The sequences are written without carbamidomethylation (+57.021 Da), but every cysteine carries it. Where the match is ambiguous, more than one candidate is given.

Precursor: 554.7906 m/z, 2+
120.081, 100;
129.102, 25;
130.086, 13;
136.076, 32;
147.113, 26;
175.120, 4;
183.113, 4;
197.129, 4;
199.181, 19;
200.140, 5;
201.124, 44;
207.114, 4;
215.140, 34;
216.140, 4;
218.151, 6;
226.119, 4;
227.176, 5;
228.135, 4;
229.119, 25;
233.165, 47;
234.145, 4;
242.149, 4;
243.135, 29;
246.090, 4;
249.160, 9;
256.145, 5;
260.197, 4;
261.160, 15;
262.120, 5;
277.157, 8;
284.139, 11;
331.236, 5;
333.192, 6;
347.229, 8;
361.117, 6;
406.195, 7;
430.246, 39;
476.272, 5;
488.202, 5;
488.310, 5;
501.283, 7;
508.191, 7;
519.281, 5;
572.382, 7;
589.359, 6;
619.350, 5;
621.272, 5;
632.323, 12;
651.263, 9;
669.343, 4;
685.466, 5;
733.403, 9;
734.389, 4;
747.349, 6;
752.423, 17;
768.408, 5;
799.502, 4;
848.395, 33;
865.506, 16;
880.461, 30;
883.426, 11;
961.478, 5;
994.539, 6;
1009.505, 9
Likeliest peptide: VEFNMDLIK
Est. probability: 99%
Chemical formula: C50H81N11O15S | Intensity explained: 37% | Cleavages seen: 6 of 8 | Neutral mass: 1107.567 Da
Labelled peaks:
mz,ion
147.11,y1
260.20,y2
488.31,y4
619.35,y5
880.46,y7
1009.51,y8
229.12,b2
621.27,b5
129.10,y1-H2O
130.09,y1-NH3
201.12,a2
361.12,int(NMD)
508.19,int(FNMD)
120.08,immonium F
Likely also present: DKEDYLTNLQILAK/3 at m/z 555.30, with y2 218.15, y3 331.24, b4 488.20, y5 572.38, b5 651.26, y6 685.47, y7 799.50

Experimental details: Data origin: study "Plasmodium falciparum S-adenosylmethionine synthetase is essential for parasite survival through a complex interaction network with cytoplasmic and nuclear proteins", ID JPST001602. Sample details: organism: Plasmodium falciparum; strain: NF54; extract: streptavidin pull-down of biotinylated proteins; method: nanoLC-MS/MS Orbitrap Exploris 480 DDA positive mode. The proteins underwent trypsin digestion. The spectra were recorded with HCD fragmentation.